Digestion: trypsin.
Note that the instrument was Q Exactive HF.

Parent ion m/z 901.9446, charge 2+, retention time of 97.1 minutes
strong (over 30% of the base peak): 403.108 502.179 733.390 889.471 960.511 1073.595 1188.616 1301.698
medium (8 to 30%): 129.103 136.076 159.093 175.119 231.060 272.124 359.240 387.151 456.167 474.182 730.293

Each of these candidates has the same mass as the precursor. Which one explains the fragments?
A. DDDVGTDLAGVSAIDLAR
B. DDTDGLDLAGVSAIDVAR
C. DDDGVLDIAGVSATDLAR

Answer: C
b and y ion matches: 5 for A, 2 for B and 12 for C.

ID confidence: 0.99
Fragment matches: 175.119 [y1], 231.060 [b2], 272.124 [int. DGV], 359.240 [y3], 387.151 [int. DDGV], 403.108 [b4], 474.182 [a5], 502.179 [b5], 730.293 [b7], 733.390 [y7], 889.471 [y9], 960.511 [y10], 1073.595 [y11], 1188.616 [y12], 1301.698 [y13]